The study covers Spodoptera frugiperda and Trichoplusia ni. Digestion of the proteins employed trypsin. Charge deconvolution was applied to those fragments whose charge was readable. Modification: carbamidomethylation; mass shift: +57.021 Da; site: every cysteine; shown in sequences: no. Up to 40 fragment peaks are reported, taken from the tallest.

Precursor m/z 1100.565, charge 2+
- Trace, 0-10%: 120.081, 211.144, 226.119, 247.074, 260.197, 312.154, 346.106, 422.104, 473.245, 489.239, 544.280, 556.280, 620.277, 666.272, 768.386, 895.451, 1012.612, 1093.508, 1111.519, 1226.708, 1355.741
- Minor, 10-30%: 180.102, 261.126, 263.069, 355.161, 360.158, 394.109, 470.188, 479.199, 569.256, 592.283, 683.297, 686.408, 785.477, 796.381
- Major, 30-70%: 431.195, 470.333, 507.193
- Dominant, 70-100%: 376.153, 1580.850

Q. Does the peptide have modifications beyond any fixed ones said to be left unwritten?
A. Yes. To report: oxidation on M2.

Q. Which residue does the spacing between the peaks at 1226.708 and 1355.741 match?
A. The peaks are 129.033 apart, matching glutamate (E) with residue mass 129.043.

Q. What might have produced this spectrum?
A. LM(+15.99)DMIPQEDVNIVSEPLIK (0.95)

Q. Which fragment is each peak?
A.
m/z 260.197: y2
m/z 470.333: y4
m/z 686.408: y6
m/z 785.477: y7
m/z 1226.708: y11
m/z 1355.741: y12
m/z 1580.850: y14
m/z 261.126: b2
m/z 376.153: b3
m/z 507.193: b4
m/z 620.277: b5
m/z 312.154: b3-CH4SO
m/z 556.280: b5-CH4SO
m/z 479.199: a4
m/z 592.283: a5
m/z 211.144: internal-IP
m/z 226.119: internal-PQ
m/z 247.074: internal-DM
m/z 263.069: internal-M(+15.99)D
m/z 355.161: internal-PQE
m/z 360.158: internal-DMI
m/z 394.109: internal-M(+15.99)DM
m/z 470.188: internal-PQED
m/z 569.256: internal-PQEDV
m/z 683.297: internal-PQEDVN

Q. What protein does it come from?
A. EH domain-containing protein 3 (LOC118278304, A0A9R0DHG6, Spodoptera frugiperda), residues 390 to 408; it is shared, with other genes numbering 1.

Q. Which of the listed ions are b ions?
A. b2, b3, b4 and b5.

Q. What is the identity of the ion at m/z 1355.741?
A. m/z: 1355.741 | Ion: y12 | Description: the last 12 residues (EDVNIVSEPLIK), charge 1+

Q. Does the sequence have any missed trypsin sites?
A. None were missed.